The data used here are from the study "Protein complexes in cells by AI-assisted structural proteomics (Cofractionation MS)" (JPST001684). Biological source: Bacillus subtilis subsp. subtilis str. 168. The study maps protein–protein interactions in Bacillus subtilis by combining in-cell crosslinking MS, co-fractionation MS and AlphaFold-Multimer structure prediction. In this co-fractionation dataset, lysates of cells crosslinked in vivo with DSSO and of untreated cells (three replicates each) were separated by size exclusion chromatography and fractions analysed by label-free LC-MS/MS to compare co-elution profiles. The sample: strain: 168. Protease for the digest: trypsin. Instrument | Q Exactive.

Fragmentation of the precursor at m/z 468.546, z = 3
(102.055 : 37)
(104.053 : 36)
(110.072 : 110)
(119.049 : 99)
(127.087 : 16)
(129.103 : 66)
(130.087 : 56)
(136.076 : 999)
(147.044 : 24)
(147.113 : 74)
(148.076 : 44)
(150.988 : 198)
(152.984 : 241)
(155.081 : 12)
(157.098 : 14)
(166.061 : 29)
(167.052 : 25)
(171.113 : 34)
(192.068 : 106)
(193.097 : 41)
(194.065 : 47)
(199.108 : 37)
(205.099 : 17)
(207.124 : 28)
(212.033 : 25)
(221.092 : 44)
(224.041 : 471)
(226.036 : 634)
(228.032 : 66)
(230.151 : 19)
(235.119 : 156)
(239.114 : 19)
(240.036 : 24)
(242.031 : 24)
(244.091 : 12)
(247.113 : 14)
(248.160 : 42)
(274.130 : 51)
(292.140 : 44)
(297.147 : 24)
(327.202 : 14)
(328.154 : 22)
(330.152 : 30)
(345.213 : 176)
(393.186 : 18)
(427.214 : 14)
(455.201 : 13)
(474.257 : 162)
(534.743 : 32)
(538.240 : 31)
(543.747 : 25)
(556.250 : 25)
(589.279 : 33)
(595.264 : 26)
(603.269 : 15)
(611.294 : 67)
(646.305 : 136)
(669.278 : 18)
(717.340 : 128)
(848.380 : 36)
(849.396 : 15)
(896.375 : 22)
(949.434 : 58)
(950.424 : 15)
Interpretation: no reliable match
Measured neutral mass: 1402.616 Da